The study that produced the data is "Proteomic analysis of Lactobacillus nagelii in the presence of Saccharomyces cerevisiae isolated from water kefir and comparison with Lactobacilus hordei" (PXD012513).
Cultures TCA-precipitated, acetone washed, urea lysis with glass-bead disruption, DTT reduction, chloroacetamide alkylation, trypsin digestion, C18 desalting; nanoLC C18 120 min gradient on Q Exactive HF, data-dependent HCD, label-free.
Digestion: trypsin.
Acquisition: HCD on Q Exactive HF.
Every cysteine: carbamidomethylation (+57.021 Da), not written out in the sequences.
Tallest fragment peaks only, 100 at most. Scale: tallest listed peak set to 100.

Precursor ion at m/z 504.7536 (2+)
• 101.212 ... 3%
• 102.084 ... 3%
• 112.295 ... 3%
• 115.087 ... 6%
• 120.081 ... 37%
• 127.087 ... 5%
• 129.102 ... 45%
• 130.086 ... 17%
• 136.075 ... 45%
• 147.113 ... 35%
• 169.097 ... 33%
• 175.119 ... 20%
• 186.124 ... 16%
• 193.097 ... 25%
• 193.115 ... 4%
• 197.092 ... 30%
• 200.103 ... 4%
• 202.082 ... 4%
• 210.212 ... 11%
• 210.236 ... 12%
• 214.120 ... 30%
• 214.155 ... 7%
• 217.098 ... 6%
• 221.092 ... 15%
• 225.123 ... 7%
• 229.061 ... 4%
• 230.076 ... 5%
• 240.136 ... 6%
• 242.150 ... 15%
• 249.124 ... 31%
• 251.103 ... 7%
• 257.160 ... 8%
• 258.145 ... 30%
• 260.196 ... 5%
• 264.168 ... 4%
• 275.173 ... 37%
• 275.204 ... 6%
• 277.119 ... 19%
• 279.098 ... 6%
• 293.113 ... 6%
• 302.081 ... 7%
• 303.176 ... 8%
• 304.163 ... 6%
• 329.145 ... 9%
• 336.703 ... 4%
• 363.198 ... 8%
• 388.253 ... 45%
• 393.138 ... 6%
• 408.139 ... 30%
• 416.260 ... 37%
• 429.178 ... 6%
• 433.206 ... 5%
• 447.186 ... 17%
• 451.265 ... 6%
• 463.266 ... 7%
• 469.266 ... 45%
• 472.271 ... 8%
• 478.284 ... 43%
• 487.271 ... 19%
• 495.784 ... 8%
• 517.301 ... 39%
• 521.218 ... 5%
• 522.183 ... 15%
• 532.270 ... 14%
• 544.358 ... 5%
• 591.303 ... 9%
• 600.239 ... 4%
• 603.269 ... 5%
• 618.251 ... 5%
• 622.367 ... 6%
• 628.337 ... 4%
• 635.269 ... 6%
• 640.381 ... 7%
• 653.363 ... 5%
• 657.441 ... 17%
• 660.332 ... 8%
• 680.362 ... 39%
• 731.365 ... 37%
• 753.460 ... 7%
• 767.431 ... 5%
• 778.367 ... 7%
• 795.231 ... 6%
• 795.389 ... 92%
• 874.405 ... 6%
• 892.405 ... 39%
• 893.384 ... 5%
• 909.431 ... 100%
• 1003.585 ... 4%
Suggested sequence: VNDYELQK
P(correct): 99%
Molecular formula: C44H69N11O16 | Monoisotopic mass: 1007.4924 Da | Cleavages seen: 7 of 7 | Neutral mass: 1007.493 Da | Residues the ladder does not order: none
Peaks accounted for: y1-H2O (129.102) | y1-NH3 (130.086) | immonium Y (136.075) | y1 (147.113) | a2 (186.124) | b2-NH3 (197.092) | int. ND-CO (202.082) | b2 (214.120) | int. LQ-CO (214.155) | int. ND (230.076) | int. LQ (242.150) | int. DY-CO (251.103) | y2-H2O (257.160) | y2-NH3 (258.145) | y2 (275.173) | int. DY (279.098) | int. YE (293.113) | b3 (329.145) | y3 (388.253) | int. NDY (393.138) | int. DYE (408.139) | y4 (517.301) | int. NDYE (522.183) | y5 (680.362) | y6-NH3 (778.367) | y6 (795.389) | y7-NH3 (892.405) | y7 (909.431)
Probably co-isolated: FEAQVEER [z=2] - y1 (175.119) | b2 (277.119) | y2 (304.163) | y3 (433.206) | y4 (532.270) | y5 (660.332) | y6 (731.365)